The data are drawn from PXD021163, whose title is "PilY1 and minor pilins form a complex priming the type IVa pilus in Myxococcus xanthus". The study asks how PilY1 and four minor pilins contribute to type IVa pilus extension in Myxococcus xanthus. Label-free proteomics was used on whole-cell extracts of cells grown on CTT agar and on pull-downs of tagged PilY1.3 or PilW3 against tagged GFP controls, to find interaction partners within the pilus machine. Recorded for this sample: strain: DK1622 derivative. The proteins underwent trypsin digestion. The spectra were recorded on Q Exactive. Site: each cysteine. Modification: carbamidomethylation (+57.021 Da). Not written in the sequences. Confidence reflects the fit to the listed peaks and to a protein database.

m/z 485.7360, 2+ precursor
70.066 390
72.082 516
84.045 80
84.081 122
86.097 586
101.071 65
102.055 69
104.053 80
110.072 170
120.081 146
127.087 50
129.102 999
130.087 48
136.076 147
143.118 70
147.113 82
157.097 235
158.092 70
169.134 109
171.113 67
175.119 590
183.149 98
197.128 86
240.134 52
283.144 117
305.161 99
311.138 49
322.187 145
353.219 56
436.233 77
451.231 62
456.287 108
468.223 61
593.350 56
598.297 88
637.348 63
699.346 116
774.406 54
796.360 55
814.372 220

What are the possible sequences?
GVDTFEFR (99%)

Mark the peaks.
72.082: Imm-V, 84.045: Imm-E-18, 102.055: Imm-E, 120.081: Imm-F, 129.102: a2, 157.097: b2, 158.092: y1-17, 175.119: y1, 305.161: y2-17, 322.187: y2, 451.231: y3, 598.297: y4, 699.346: y5, 814.372: y6